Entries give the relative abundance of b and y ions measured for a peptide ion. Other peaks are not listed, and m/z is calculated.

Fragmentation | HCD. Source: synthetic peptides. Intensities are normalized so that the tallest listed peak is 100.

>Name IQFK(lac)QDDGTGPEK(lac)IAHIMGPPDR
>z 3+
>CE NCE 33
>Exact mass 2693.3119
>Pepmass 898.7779
ProductMz	norm. int.	Annotation
175.119	60.8	y_1
242.150	100.0	b_2
389.218	24.7	b_3
484.251	27.9	y_4
497.250	10.3	y_9++
541.273	33.7	y_5
589.334	9.0	b_4
672.313	56.4	y_6
766.898	21.1	y_13++
785.397	46.5	y_7
795.409	33.6	y_14++
845.933	13.3	y_15++
874.443	60.6	y_16++
922.456	43.7	y_8
931.957	25.9	y_17++
989.470	41.8	y_18++
993.493	75.9	y_9
1053.500	19.3	y_19++
1106.578	30.6	y_10
1153.558	13.4	y_20++
1227.092	10.3	y_21++
1306.694	12.4	y_11
1532.789	22.6	y_13
1589.810	12.0	y_14

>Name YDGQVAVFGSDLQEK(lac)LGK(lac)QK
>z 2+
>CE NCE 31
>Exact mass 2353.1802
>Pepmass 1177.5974
ProductMz	norm. int.	Annotation
147.113	3.5	y_1
275.171	13.2	y_2
279.098	20.7	b_2
336.119	11.6	b_3
464.178	43.9	b_4
475.287	5.3	y_3
532.309	51.1	y_4
563.246	24.3	b_5
634.283	35.8	b_6
645.393	23.4	y_5
733.352	31.6	b_7
811.425	3.6	y_13++
845.509	20.3	y_6
855.404	2.8	b_15++
880.420	7.7	b_8
937.441	2.2	b_9
946.012	0.7	y_16++
974.552	17.6	y_7
1010.042	0.7	y_17++
1024.473	0.5	b_10
1096.066	4.8	y_19++
1102.610	14.1	y_8
1104.545	0.8	b_19++
1139.500	1.6	b_11
1215.694	14.1	y_9
1252.584	1.1	b_12
1330.721	10.3	y_10
1417.753	15.6	y_11
1474.775	56.5	y_12
1509.686	1.0	b_14
1621.843	100.0	y_13
1709.802	0.4	b_15
1720.912	22.1	y_14
1791.949	27.9	y_15
1822.886	0.5	b_16
1891.017	4.3	y_16

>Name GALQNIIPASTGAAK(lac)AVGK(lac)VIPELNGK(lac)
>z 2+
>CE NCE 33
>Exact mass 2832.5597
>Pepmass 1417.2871
ProductMz	norm. int.	Annotation
242.150	25.0	b_3
370.208	7.8	b_4
484.251	12.1	b_5
597.336	26.1	b_6
710.420	10.0	b_7
729.378	100.0	y_6
842.462	17.9	y_7
941.530	6.9	y_8
1198.668	12.5	y_10
1297.736	5.2	y_11

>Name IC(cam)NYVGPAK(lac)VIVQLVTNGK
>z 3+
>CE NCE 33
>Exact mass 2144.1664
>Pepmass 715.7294
ProductMz	norm. int.	Annotation
147.113	14.4	y_1
204.134	17.6	y_2
318.177	40.5	y_3
419.225	100.0	y_4
518.293	64.7	y_5
631.377	65.9	y_6
707.318	42.5	b_6
759.436	62.3	y_7
858.504	95.7	y_8
971.588	81.3	y_9
1070.657	52.8	y_10
1270.773	9.6	y_11
1495.884	4.6	y_14

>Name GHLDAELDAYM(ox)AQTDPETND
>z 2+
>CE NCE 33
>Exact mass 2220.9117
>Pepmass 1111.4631
ProductMz	norm. int.	Annotation
195.088	52.7	b_2
248.088	21.0	y_2
308.172	41.8	b_3
349.135	33.9	y_3
423.199	25.0	b_4
494.236	25.8	b_5
575.231	100.0	y_5
623.278	51.6	b_6
736.362	33.9	b_7
851.389	39.1	b_8
922.427	66.4	b_9
1085.490	37.5	b_10
1232.525	17.8	b_11

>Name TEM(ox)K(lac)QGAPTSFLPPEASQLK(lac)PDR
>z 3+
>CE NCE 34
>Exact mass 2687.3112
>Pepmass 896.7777
ProductMz	norm. int.	Annotation
175.119	25.7	y_1
231.098	2.5	b_2
290.146	2.9	y_2
387.199	29.7	y_3
578.249	6.1	b_4
587.315	9.6	y_4
606.815	21.2	y_10++
655.341	82.5	y_11++
700.399	11.2	y_5
706.308	5.8	b_5
828.457	5.4	y_6
834.366	29.2	b_7
887.422	3.4	b_16++
915.489	11.6	y_7
986.527	11.0	y_8
1115.569	9.4	y_9
1119.499	3.5	b_10
1212.622	36.1	y_10
1309.675	100.0	y_11

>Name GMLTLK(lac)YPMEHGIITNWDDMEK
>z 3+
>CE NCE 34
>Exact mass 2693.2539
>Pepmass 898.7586
ProductMz	norm. int.	Annotation
147.113	100.0	y_1
276.155	54.5	y_2
407.196	74.7	y_3
522.223	81.1	y_4
637.250	22.5	y_5
729.838	4.1	y_12++
823.329	22.4	y_6
937.372	7.6	y_7
1038.420	13.8	y_8
1146.537	80.9	y_18++
1253.603	9.3	y_20++
1264.588	24.2	y_10
1458.668	13.2	y_12

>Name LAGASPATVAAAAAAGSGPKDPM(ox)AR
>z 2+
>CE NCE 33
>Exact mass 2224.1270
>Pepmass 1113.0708
ProductMz	norm. int.	Annotation
175.119	12.1	y_1
185.128	5.5	b_2
242.150	12.5	b_3
246.156	3.9	y_2
313.187	5.9	b_4
400.219	6.5	b_5
490.244	100.0	y_4
497.272	4.3	b_6
568.309	6.9	b_7
605.271	3.8	y_5
669.357	6.1	b_8
768.425	3.9	b_9
839.462	3.4	b_10
910.499	3.4	b_11
981.536	3.4	b_12
1395.723	28.3	b_18

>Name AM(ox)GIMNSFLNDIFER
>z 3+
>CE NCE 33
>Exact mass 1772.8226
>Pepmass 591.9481
ProductMz	norm. int.	Annotation
175.119	31.3	y_1
219.080	5.4	b_2
226.119	1.9	y_3++
276.101	2.9	b_3
304.162	10.0	y_2
389.185	2.5	b_4
397.196	4.8	y_6++
451.230	59.1	y_3
564.314	50.5	y_4
679.341	36.3	y_5
793.384	100.0	y_6

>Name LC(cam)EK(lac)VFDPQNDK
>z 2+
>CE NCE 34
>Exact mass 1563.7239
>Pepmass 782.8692
ProductMz	norm. int.	Annotation
147.113	10.0	y_1
376.183	15.2	y_3
601.294	100.0	y_5
716.321	13.5	y_6
863.389	27.4	y_7
962.458	18.9	y_8
1162.574	11.6	y_9
1291.616	5.4	y_10

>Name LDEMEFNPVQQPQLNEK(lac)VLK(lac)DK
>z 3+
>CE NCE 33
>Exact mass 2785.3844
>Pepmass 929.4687
ProductMz	norm. int.	Annotation
147.113	18.8	y_1
229.118	33.9	b_2
262.140	32.0	y_2
358.161	54.6	b_3
462.256	63.8	y_3
489.201	11.0	b_4
575.340	65.1	y_4
618.244	15.8	b_5
674.408	31.2	y_5
728.406	44.9	y_11++
765.312	10.7	b_6
874.524	33.8	y_6
879.355	33.5	b_7
954.525	8.6	y_15++
1003.567	29.3	y_7
1075.476	11.7	b_9
1117.610	57.5	y_8
1230.694	40.0	y_9
1331.594	7.3	b_11
1455.805	100.0	y_11
1583.864	7.6	y_12

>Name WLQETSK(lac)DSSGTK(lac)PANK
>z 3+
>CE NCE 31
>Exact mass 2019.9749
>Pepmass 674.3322
ProductMz	norm. int.	Annotation
147.113	42.3	y_1
261.156	20.6	y_2
300.171	17.2	b_2
315.184	6.7	y_5++
332.193	12.1	y_3
428.229	37.8	b_3
429.246	100.0	y_4
437.735	2.8	y_8++
473.237	3.1	b_7++
530.751	3.1	b_8++
557.272	12.2	b_4
574.267	2.1	b_9++
629.362	13.3	y_5
730.409	14.2	y_6
745.352	9.2	b_6
787.431	35.3	y_7
797.384	1.0	y_14++
874.463	14.4	y_8
945.468	5.5	b_7
961.495	14.0	y_9
1060.495	13.2	b_8
1076.522	8.2	y_10
1147.527	1.1	b_9
1234.559	4.4	b_10
1392.628	1.3	b_12

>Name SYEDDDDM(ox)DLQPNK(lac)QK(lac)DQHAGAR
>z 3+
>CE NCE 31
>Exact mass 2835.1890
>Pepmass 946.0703
ProductMz	norm. int.	Annotation
175.119	33.1	y_1
246.156	6.1	y_2
251.103	44.5	b_2
256.140	4.0	y_5++
303.178	21.0	y_3
320.170	0.8	y_6++
374.215	14.3	y_4
377.683	4.4	y_7++
380.145	6.6	b_3
495.172	4.0	b_4
511.274	12.0	y_5
610.199	3.6	b_5
639.332	14.7	y_6
641.829	8.2	y_10++
698.850	7.4	y_11++
725.226	2.0	b_6
747.376	100.0	y_12++
754.359	12.9	y_7
811.406	4.7	y_13++
840.253	4.2	b_7
867.948	11.6	y_14++
954.475	15.0	y_8
998.979	12.1	y_16++
1056.492	3.0	y_17++
1082.534	10.4	y_9
1102.315	5.4	b_9
1171.519	6.2	y_19++
1229.033	3.0	y_20++
1282.650	2.3	y_10
1293.554	1.3	y_21++
1331.546	3.0	b_22++
1343.458	0.9	b_11
1396.693	0.7	y_11
1493.745	31.6	y_12
1621.804	5.3	y_13

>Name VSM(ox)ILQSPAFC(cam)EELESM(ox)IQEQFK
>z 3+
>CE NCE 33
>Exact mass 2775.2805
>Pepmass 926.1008
ProductMz	norm. int.	Annotation
147.113	100.0	y_1
187.108	17.0	b_2
294.181	26.4	y_2
334.143	25.3	b_3
422.240	21.4	y_3
447.227	14.9	b_4
551.282	27.9	y_4
560.311	23.8	b_5
679.341	23.3	y_5
775.402	23.8	b_7
792.425	18.9	y_6
872.455	28.0	b_8
1026.492	29.6	y_8
1155.535	41.0	y_9
1268.619	27.8	y_10
1397.662	20.3	y_11
1621.760	28.2	b_14